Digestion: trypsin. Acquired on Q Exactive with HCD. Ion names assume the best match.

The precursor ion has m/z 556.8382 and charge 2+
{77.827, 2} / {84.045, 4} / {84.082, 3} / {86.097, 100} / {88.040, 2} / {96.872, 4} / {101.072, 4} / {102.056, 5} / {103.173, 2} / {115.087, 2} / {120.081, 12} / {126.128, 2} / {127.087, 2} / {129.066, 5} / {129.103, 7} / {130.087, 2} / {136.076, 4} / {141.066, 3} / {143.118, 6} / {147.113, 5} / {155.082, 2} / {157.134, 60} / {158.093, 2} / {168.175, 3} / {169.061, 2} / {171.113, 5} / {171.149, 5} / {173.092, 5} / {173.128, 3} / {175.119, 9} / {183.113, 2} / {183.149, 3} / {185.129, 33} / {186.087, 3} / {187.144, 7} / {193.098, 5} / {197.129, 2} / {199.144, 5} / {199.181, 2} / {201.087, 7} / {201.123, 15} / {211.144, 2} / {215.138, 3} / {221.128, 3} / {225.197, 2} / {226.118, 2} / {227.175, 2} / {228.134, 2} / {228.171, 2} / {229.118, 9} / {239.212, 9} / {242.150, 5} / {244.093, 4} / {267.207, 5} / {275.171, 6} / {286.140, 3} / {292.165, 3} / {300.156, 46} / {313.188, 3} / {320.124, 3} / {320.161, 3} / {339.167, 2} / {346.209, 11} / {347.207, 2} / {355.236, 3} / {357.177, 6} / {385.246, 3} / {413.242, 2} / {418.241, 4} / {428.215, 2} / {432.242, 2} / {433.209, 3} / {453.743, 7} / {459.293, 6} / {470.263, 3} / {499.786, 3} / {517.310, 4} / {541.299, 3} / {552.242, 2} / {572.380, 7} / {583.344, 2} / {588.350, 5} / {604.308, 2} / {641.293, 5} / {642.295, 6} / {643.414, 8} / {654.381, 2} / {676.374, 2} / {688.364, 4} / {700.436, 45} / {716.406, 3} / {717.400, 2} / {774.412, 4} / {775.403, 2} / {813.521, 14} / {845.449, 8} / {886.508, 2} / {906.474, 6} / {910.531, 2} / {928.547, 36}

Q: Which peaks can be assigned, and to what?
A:
- L/I immonium, 86.097
- a2, 157.134
- b3, 300.156
- y8, 700.436
- y10, 928.547
- b2, 185.129
- y2-17, 201.123
- y9, 813.521
- y4, 346.209
- internal-LD, 229.118
- y7, 643.414
- y1-18, 129.103
- y6, 572.380
- internal-LG-28, 143.118
- internal-DLGA, 357.177
- y3, 275.171
- y5, 459.293
- internal-LG, 171.113
- internal-LGA, 242.150
- internal-GA, 129.066
- y1, 147.113
- internal-GA-28, 101.072
- b5, 470.263
- internal-DLG, 286.140
- K-17 immonium, 84.082
- internal-LGAL, 355.236
- internal-IAGA, 313.188
- a4, 385.246
- b6, 541.299
- internal-LI-28, 199.181
- internal-LI, 227.175
- y1-17, 130.087
- b7, 654.381
- b4, 413.242
- D immonium, 88.040
- y10-18, 910.531

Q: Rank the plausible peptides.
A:
- ALDLGALIAGAK: 99%

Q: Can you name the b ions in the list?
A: b2, b3, b4, b5, b6 and b7.

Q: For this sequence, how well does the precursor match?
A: Expected m/z 556.8373; deviation +1.6 ppm.